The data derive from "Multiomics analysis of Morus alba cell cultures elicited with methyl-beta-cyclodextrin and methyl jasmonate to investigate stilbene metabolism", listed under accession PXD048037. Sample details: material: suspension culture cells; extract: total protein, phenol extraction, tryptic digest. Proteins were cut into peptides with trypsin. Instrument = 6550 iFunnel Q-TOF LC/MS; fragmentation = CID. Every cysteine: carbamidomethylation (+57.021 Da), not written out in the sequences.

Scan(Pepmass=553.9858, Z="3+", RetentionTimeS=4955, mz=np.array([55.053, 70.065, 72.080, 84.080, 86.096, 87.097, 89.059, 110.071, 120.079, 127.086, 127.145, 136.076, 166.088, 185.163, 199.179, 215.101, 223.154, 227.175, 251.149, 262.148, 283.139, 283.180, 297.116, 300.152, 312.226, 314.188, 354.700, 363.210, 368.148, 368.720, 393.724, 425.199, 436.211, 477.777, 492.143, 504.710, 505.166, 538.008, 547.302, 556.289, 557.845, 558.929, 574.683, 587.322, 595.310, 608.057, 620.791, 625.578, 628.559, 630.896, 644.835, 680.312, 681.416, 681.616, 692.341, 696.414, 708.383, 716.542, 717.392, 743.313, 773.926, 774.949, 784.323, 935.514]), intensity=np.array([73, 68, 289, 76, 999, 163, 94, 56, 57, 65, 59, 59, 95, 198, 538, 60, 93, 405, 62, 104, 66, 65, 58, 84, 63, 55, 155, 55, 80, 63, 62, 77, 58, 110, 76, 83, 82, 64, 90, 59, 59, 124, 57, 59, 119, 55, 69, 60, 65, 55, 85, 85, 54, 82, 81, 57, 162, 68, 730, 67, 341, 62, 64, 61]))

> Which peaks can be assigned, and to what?
* 86.096 = imm(L/I)
* 717.392 = y13 2+
* 199.179 = a2
* 227.175 = b2
* 773.926 = y14 2+
* 708.383 = y6
* 354.700 = y6 2+
* 595.310 = y5
* 223.154 = internal IH-CO
* 425.199 = y3
* 84.080 = imm(K-NH3)
* 251.149 = internal IH
* 935.514 = y9
* 587.322 = y11 2+
* 136.076 = imm(Y)
* 120.079 = imm(F)
* 110.071 = imm(H)

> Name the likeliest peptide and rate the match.
1. ILFIHTGGLLGLYDK | 99%